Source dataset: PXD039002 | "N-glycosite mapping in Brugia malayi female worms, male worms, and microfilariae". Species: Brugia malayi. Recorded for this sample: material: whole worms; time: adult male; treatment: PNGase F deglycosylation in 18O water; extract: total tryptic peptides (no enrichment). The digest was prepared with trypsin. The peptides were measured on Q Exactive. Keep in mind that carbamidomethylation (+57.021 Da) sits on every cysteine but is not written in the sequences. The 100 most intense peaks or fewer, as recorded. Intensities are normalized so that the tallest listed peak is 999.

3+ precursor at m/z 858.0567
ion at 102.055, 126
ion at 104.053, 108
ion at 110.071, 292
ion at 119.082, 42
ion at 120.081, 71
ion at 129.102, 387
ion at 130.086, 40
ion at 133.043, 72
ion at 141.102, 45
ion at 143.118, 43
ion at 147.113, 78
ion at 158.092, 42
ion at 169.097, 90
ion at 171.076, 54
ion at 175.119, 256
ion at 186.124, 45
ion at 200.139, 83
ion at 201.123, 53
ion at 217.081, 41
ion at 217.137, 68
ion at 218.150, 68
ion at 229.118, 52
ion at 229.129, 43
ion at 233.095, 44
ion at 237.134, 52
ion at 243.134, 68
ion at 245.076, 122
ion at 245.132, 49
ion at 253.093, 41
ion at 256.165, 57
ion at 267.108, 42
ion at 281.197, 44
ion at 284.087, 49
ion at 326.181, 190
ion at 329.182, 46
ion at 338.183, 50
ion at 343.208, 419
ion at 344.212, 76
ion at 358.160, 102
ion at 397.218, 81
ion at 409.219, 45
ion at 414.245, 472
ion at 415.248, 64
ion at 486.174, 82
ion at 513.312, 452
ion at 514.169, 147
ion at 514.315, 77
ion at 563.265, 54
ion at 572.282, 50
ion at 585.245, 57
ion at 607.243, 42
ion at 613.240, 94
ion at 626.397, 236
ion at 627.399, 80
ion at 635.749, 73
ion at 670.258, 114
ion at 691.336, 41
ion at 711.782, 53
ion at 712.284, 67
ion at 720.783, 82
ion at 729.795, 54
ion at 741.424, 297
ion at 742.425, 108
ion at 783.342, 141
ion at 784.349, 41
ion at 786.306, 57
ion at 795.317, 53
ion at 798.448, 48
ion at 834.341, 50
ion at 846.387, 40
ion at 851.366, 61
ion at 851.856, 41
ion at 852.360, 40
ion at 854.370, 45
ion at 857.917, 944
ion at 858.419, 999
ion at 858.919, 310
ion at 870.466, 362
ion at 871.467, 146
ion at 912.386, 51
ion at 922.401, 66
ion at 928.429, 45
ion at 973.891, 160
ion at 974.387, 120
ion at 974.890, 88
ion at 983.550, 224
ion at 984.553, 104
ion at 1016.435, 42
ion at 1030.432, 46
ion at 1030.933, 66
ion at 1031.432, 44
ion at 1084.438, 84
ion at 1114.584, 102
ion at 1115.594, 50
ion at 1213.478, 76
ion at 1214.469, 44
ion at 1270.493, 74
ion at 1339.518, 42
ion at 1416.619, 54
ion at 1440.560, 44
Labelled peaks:
  102.055 imm E
  104.053 imm M
  110.071 imm H
  133.043 imm C(cam)
  141.102 internal-AP-CO
  158.092 y1-NH3
  169.097 internal-AP
  175.119 y1
  201.123 internal-DI-CO
  217.081 internal-DE-CO
  217.137 internal-ML-CO
  229.118 internal-DI
  229.129 y2-NH3
  233.095 internal-TM
  237.134 internal-HV
  243.134 internal-IE
  245.076 internal-DE
  245.132 internal-ML
  253.093 internal-DH
  326.181 y3-NH3
  343.208 y3
  344.212 y3 iso1
  358.160 internal-LED
  397.218 y4-NH3
  414.245 y4
  415.248 y4 iso1
  486.174 a4
  513.312 y5
  514.169 b4
  514.315 y5 iso1
  585.245 a5
  607.243 b11++
  613.240 b5
  626.397 y6
  627.399 y6 iso1
  635.749 b12++
  670.258 b6
  720.783 b14-H2O++
  729.795 b14++
  741.424 y7
  742.425 y7 iso1
  783.342 b7
  784.349 b7 iso1
  786.306 b15-H2O++
  795.317 b15++
  851.856 b16++
  852.360 b16++ iso1
  870.466 y8
  871.467 y8 iso1
  912.386 b8
  973.891 b18++
  974.387 b18++ iso1
  974.890 b18++ iso2
  983.550 y9
  984.553 y9 iso1
  1030.432 b19++
  1030.933 b19++ iso1
  1031.432 b19++ iso2
  1084.438 b10
  1114.584 y10
  1115.594 y10 iso1
  1213.478 b11
  1270.493 b12
  1339.518 b13-H2O
  1440.560 b14-H2O
Plausible peptides:
#1 TCDHVGIEGDEGSTMLEDIVAPAR (prob. 99%)
PTMs: only the fixed ones
Chemical formula: C105H170N30O41S2
Bonds covered: 17 of 23
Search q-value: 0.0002
Neutral mass: 2571.148 Da
Residues whose order the peaks leave open: T1-H4, G9-D10, S13-T14, P22-A23